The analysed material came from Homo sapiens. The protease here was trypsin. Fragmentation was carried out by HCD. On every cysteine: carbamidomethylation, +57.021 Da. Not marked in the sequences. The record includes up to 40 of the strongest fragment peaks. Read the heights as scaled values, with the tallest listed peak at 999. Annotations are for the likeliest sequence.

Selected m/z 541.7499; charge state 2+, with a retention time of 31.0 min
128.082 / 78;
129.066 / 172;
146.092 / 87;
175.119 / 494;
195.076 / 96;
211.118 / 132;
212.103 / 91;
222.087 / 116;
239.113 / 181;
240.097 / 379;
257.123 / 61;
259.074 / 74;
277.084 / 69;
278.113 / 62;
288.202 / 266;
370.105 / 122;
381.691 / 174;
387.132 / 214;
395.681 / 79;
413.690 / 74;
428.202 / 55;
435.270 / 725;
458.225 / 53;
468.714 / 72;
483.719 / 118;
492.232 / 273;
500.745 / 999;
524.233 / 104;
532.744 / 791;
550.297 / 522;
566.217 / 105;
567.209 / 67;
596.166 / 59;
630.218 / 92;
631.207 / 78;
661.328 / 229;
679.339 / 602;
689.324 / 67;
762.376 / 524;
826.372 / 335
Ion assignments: y1 175.119, b2-18 239.113, b2-17 240.097, b2 257.123, M(ox)E-18 internal 259.074, M(ox)E internal 277.084, y2 288.202, y6-64^2+ 381.691, b3-17 387.132, y6^2+ 413.690, y3 435.270, y7-18^2+ 468.714, prec-18^2+ 532.744, y4 550.297, b5-18 630.218, b5-17 631.207, y5-18 661.328, y5 679.339, y6-64 762.376, y6 826.372
ID: QQM(ox)EDFLR
Assignment confidence: 99%
Also possible: none found
Modified residues: oxidation on M3; Formula: C45H71N13O16S; Error: -0.9 ppm; Protein: Putative ankyrin repeat domain-containing protein 26-like protein (ANKRD26P1, Q6NSI1); Position in protein: 195-202; Observed mass: 1081.485 Da; Residues whose order the peaks leave open: none